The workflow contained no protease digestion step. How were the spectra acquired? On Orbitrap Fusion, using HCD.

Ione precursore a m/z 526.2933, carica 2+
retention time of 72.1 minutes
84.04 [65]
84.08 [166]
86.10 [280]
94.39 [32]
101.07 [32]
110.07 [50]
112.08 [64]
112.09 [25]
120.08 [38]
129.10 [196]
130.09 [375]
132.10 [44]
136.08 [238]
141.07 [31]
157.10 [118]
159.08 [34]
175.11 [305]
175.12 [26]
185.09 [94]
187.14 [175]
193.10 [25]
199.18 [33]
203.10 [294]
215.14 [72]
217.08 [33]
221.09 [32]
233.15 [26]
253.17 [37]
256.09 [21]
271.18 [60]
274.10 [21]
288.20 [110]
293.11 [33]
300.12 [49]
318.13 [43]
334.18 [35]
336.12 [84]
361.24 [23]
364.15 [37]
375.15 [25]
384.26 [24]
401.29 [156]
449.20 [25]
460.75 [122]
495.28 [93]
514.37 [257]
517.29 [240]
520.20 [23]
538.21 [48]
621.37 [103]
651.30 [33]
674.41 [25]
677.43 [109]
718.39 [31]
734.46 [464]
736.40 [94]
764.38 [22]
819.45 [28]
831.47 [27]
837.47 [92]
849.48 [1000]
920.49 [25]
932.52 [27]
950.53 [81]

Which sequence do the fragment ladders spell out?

Precursor m/z = 526.2933, charge = 2+, neutral mass = 1050.572 Da.

y series, C-terminal end first, starting from the mass of water plus a proton (19.018):
y1 132.10: +113.08 = L/I
y2 288.20: +156.10 = R
y3 401.29: +113.09 = L/I
y4 514.37: +113.08 = L/I
y5 677.43: +163.06 = Y
y6 734.46: +57.03 = G
y7 849.48: +115.02 = D
y8 950.53: +101.05 = T
Last y ion to MH+: 101.05 = T

The b-ion series, read from the N-terminus, with a start of 1.007 (one proton):
b2 203.10: +202.09 = a gap that fits A + M, or C + V, or T + T (order open)
b3 318.13: +115.03 = D
b4 375.15: +57.02 = G
b5 538.21: +163.06 = Y
b6 651.30: +113.09 = L/I
b7 764.38: +113.08 = L/I
MH+ - H2O - last b ion: 269.19 = a gap that fits L/I + R (order open)

We match the spectrum to TTDGYLLRL, calculated mass 1050.571 Da. These steps cannot tell L from I.

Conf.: very strong
Peak identities: 86.10 is immonium L/I | 112.09 is immonium R-NH3 | 132.10 is y1 | 136.08 is immonium Y | 175.11 is a2 | 185.09 is b2-H2O | 193.10 is GY-CO internal | 203.10 is b2 | 217.08 is TD internal | 221.09 is GY internal | 256.09 is TDG-H2O internal | 271.18 is y2-NH3 | 274.10 is TDG internal | 288.20 is y2 | 300.12 is b3-H2O | 318.13 is b3 | 334.18 is GYL internal | 336.12 is DGY internal | 375.15 is b4 | 384.26 is y3-NH3 | 401.29 is y3 | 449.20 is DGYL internal | 460.75 is b8 2+ | 514.37 is y4 | 517.29 is precursor-H2O 2+ | 520.20 is b5-H2O | 538.21 is b5 | 651.30 is b6 | 677.43 is y5 | 734.46 is y6 | 764.38 is b7 | 831.47 is y7-H2O | 849.48 is y7 | 932.52 is y8-H2O | 950.53 is y8